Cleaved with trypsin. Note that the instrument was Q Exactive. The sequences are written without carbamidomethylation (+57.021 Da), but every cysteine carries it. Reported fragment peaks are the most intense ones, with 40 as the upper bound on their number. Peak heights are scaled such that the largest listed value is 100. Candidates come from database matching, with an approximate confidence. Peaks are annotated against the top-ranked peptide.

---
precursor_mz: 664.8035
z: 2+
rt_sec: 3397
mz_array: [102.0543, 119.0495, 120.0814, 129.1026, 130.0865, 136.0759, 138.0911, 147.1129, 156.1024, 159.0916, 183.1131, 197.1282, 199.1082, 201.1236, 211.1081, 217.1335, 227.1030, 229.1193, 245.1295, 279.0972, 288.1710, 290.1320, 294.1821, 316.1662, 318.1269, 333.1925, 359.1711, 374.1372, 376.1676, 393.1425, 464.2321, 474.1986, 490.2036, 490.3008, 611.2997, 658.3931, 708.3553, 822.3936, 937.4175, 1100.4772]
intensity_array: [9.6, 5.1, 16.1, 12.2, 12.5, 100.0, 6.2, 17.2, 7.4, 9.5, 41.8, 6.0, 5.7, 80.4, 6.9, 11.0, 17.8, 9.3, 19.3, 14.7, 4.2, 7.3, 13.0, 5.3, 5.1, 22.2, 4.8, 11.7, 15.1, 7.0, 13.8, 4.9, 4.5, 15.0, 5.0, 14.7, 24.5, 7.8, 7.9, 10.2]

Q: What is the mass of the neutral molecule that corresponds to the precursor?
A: 1327.592 Da, i.e. (m/z − 1.00728) × 2.

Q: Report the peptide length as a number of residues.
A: Residue count: 10.

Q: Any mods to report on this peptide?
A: No, none to report.

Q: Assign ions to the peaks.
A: 147.1129 [y1] | 333.1925 [y2] | 464.2321 [y3] | 611.2997 [y4] | 708.3553 [y5] | 822.3936 [y6] | 937.4175 [y7] | 1100.4772 [y8] | 229.1193 [b2] | 129.1026 [y1-H2O] | 130.0865 [y1-NH3] | 316.1662 [y2-NH3] | 211.1081 [b2-H2O] | 102.0543 [a1] | 201.1236 [a2] | 217.1335 [internal PF-CO] | 245.1295 [internal PF] | 279.0972 [internal YD] | 290.1320 [internal MW-CO] | 318.1269 [internal MW] | 359.1711 [internal NPF] | 376.1676 [internal PFM] | 393.1425 [internal YDN] | 474.1986 [internal DNPF] | 120.0814 [Imm-F] | 136.0759 [Imm-Y] | 159.0916 [Imm-W]

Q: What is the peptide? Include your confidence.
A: EVYDNPFMWK
Match confidence: high